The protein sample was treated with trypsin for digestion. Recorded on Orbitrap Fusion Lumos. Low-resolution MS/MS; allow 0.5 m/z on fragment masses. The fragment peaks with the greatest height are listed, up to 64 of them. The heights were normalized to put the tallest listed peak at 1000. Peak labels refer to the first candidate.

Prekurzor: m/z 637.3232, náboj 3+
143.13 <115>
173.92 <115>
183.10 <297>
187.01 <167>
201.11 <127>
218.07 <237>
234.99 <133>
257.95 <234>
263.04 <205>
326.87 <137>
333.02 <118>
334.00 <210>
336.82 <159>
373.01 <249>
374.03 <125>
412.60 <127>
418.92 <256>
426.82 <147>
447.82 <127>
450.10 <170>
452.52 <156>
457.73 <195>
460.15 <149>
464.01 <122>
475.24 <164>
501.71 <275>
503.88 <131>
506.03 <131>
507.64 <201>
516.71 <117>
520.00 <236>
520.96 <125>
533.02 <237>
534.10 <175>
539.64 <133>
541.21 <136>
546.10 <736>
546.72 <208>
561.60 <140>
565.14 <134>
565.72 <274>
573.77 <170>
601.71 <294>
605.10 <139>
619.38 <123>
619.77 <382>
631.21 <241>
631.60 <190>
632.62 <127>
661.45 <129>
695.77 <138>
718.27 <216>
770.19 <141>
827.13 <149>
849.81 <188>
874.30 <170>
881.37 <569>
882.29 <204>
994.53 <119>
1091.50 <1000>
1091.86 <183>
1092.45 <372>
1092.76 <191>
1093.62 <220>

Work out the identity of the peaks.
y10 = 1091.50 | y10++ = 546.10 | y8 = 881.37 | b4 = 373.01 | y2 = 218.07 | b3 = 257.95 | y7 = 718.27 | y15++ = 827.13 | y13++ = 695.77 | y9 = 994.53 | y3 = 333.02

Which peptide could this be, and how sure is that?
* AGEDFEGIPIYASVKDAK, probability 99%

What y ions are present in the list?
y2, y3, y7, y8, y9, y10, y13 and y15.

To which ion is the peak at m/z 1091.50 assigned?
The ion y10 accounts for m/z 1091.50: the last 10 residues (PIYASVKDAK), charge 1+.

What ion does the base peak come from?
The signal at m/z 1091.50 corresponds to y10, namely the last 10 residues (PIYASVKDAK), charge 1+.

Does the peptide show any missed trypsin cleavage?
Count: 1. Location: after K15.